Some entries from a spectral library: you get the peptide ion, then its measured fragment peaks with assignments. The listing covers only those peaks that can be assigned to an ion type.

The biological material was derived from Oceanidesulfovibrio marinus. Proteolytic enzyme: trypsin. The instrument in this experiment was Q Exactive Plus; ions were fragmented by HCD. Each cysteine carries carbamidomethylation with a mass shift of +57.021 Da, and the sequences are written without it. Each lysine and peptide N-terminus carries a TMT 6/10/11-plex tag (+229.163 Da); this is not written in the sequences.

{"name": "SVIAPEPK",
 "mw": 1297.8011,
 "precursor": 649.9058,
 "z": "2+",
 "mz": [102.0554, 230.1700, 317.2020, 376.2751, 388.2753, 416.2701, 473.3282, 501.3594, 529.3543, 600.3918, 640.9017, 699.4238, 770.4596, 826.4854, 883.5438],
 "intensity": [5, 83, 33, 14, 13, 51, 100, 8, 53, 59, 9, 71, 28, 24, 14],
 "assignment": ["imm E", "tag ion", "b1", "y1", "a2", "b2", "y2", "a3", "b3", "b4", "p-H2O²⁺", "y4", "y5", "b6", "y6"]}
ID confidence: very high, 99%

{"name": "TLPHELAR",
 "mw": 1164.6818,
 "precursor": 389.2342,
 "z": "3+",
 "mz": [110.0715, 112.0871, 158.0922, 175.1188, 229.1292, 230.1700, 246.1555, 313.1739, 331.2175, 339.7101, 359.2391, 361.7007, 383.2295, 404.2306, 416.3058, 444.3013, 470.2699, 488.2821, 541.3532, 625.3407],
 "intensity": [42, 7, 11, 48, 7, 16, 8, 9, 23, 17, 25, 9, 5, 12, 8, 100, 7, 54, 5, 24],
 "assignment": ["imm H", "imm R-NH3", "y1-NH3", "y1", "y2-NH3", "tag ion", "y2", "y5²⁺", "b1", "b4²⁺", "y3", "y6²⁺", "p-H2O³⁺", "b5²⁺", "a2", "b2", "y4-H2O", "y4", "b3", "y5"]}
ID confidence: very high, 99%